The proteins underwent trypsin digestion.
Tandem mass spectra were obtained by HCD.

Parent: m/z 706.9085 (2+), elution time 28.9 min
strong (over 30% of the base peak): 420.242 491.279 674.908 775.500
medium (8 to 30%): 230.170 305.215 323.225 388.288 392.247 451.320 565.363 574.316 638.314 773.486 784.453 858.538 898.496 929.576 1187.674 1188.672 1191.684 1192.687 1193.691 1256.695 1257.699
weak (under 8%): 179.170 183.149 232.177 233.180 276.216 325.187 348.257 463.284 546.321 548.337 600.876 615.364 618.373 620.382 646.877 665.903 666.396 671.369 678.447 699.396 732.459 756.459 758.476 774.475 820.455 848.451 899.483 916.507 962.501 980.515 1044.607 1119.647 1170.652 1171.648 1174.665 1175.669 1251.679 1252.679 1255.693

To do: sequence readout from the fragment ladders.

Precursor m/z = 706.9085, charge = 2+, neutral mass = 1411.802 Da.

Here is the y series, read from the C-terminus and starting from water plus a proton (19.018):
y1 451.320: +432.302 = K(+304.21)
y2 565.363: +114.043 = N
y3 678.447: +113.084 = L/I
y4 775.500: +97.053 = P
MH+ exceeds the last y ion by 637.31, corresponding to a gap that may be M(+15.99) + W, after taking off the terminal +304.21 (this step gives no order)

b series, read from the N-terminus, starting from a proton (1.007):
b1 420.242: +419.235 = D with the terminal +304.21
b2 491.279: +71.037 = A
b3 638.314: +147.035 = M(+15.99)
b5 848.451: +210.137 = a gap that may be L/I + P (this step gives no order)
b6 962.501: +114.050 = N
From: last b ion; to: whole peptide (MH+ - H2O); difference: 432.30 = K(+304.21)

matched_peptide = (tmtpro)-DAM(ox)PINK(tmtpro); calculated_mass = 1411.799 Da. The masses do not tell L from I, so that choice is not read from the ladders.

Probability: 99%
Peak annotations: cleaved tag = 305.215, internal PIN = 325.187, a1 = 392.247, b1 = 420.242, y1 = 451.320, a2 = 463.284, b2 = 491.279, y2-NH3 = 548.337, y2 = 565.363, b3-CH4SO = 574.316, b3 = 638.314, b4-CH4SO = 671.369, precursor-CH4SO^2 = 674.908, y3 = 678.447, y4-NH3 = 758.476, y4 = 775.500, b5-CH4SO = 784.453, a5 = 820.455, b5 = 848.451, y5-CH4SO = 858.538, b6-CH4SO = 898.496, y6-CH4SO = 929.576, b6 = 962.501